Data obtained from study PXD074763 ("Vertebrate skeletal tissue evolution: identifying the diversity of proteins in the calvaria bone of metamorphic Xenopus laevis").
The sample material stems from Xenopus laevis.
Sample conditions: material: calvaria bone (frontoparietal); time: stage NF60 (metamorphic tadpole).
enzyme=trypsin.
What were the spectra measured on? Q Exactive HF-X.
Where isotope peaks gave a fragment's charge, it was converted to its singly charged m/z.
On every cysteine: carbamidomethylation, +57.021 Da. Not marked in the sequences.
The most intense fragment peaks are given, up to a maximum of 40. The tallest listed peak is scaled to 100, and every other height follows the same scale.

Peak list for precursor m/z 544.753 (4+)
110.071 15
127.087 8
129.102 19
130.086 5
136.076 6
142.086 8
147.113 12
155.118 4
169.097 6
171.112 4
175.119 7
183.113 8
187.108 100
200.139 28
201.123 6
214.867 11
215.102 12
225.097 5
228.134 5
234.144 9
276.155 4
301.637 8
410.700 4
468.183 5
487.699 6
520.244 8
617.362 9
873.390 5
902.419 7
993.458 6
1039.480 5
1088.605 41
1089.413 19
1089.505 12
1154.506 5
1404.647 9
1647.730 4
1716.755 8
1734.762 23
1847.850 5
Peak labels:
| m/z | ion |
|---|---|
| 147.113 | y_1 |
| 234.144 | y_2 |
| 902.419 | y_8 |
| 1039.480 | y_9 |
| 520.244 | y_9++ |
| 1154.506 | y_10 |
| 1404.647 | y_12 |
| 1647.730 | y_14 |
| 1734.762 | y_15 |
| 1847.850 | y_16 |
| 215.102 | b_2 |
| 129.102 | y_1-H2O |
| 130.086 | y_1-NH3 |
| 1716.755 | y_15-H2O |
| 187.108 | a_2 |
| 183.113 | int. LS-H2O |
| 200.139 | int. NL-CO |
| 201.123 | int. LS |
| 225.097 | int. HS |
| 228.134 | int. NL |
| 468.183 | int. SNEH |
| 110.071 | imm. H |
Assignment: DVNLSNEHLN[Deamidated]HSDEHSLSK, fairly high, 85%; alternatively DVNLSN[Deamidated]EHLNHSDEHSLSK, very low, 10%
Modified residues: deamidation on N10 | Formula: C89H138N28O36 | Intensity explained: 64% | Precursor neutral mass: 2174.983 Da | Order not shown by the fragments: D1-V2, N6-E7, H8-L9, S12-L17